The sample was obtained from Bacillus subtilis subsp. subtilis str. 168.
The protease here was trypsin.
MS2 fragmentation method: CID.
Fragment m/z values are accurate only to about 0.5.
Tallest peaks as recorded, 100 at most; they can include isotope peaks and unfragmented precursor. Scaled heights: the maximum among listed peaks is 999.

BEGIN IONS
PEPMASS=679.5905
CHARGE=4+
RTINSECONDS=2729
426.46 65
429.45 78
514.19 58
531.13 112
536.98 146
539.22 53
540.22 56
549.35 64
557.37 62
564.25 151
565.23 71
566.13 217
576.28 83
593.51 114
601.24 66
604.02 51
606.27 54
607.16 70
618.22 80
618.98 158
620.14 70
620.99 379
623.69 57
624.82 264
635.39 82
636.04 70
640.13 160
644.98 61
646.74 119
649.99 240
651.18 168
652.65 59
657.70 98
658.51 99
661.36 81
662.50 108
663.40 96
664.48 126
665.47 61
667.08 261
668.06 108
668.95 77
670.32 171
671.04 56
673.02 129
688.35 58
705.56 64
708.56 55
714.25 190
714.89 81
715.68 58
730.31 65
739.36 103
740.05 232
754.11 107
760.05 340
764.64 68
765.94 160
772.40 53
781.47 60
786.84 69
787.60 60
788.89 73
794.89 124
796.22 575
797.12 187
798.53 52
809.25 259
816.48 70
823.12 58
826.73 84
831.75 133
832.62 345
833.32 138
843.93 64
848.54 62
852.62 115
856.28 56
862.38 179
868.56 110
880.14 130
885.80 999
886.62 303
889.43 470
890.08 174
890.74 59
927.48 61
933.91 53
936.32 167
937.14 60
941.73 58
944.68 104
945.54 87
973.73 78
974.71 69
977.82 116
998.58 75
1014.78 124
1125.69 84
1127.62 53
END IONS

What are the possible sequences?
GYAFHSVSYLYELIKQKSSSASHL, very strong, 99%

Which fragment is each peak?
796.22 y14++, 832.62 y22+++, 760.05 y20+++, 649.99 y12++, 714.25 y13++ or y19+++, 670.32 y7-H2O+, 765.94 b13++, 536.98 y10++, 1014.78 b17++, 977.82 y17++, 852.62 y15++, 593.51 y11++, 944.68 y9+, 1125.69 b10+, 576.28 b5+, 816.48 y8+, 601.24 y6+, 688.35 y7+, 514.19 y5+

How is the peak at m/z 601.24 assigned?
The peak at m/z 601.24 comes from y6+, that is, the last 6 residues (SSASHL), charge 1+.

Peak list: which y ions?
y5, y6, y7, y8, y9, y10, y11, y12, y14, y15, y17, y20 and y22.